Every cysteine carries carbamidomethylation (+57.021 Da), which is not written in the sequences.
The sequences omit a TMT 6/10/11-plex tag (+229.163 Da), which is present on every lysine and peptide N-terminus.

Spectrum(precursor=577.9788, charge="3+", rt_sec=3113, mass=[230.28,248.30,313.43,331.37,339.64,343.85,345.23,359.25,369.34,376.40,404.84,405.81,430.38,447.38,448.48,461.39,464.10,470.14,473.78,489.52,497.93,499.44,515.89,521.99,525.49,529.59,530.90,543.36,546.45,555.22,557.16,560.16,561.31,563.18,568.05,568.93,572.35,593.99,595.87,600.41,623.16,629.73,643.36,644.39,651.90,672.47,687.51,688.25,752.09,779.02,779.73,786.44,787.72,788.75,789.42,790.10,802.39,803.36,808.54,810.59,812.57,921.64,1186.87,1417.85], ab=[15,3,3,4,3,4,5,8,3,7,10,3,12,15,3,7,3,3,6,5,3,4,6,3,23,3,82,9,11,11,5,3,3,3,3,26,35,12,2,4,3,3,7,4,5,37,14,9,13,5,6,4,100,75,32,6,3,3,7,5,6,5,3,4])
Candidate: no peptide assigned

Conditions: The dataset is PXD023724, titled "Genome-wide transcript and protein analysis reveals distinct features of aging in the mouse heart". Sample: Mus musculus. Digestion: trypsin. Data were collected with CID fragmentation on Orbitrap Fusion. Fragment m/z values are accurate only to about 0.5.